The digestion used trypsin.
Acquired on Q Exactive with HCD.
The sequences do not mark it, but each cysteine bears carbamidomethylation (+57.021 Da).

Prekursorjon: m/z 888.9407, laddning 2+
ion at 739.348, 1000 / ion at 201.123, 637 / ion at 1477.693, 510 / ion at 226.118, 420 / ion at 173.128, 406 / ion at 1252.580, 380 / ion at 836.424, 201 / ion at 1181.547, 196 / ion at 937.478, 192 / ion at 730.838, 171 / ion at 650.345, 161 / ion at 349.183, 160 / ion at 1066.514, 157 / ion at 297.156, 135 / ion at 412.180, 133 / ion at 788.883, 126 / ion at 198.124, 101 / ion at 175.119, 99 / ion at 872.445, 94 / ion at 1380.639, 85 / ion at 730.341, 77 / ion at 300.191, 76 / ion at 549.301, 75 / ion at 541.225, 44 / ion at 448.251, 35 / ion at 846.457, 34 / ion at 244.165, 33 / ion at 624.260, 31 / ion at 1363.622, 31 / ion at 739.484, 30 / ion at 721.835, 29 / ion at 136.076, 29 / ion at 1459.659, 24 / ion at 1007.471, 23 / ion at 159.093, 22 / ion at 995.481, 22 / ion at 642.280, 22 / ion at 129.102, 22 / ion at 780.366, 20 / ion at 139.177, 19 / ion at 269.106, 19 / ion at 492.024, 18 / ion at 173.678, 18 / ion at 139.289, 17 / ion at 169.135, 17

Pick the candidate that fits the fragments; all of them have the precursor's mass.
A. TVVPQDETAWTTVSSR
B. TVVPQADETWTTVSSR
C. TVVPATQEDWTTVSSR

B, TVVPQADETWTTVSSR.

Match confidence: firm, 99%
Peak identities: 159.093 (immonium W); 173.128 (a2); 175.119 (y1); 198.124 (internal-PQ-28); 201.123 (b2); 226.118 (internal-PQ); 297.156 (internal-PQA); 300.191 (b3); 349.183 (y3); 412.180 (internal-PQAD); 448.251 (y4); 541.225 (internal-PQADE); 549.301 (y5); 650.345 (y6); 730.341 (y13-18^2); 730.838 (y13-17^2); 739.348 (y13^2); 780.366 (y14-17^2); 788.883 (y14^2); 836.424 (y7); 937.478 (y8); 1066.514 (y9); 1181.547 (y10); 1252.580 (y11); 1363.622 (y12-17); 1380.639 (y12); 1477.693 (y13)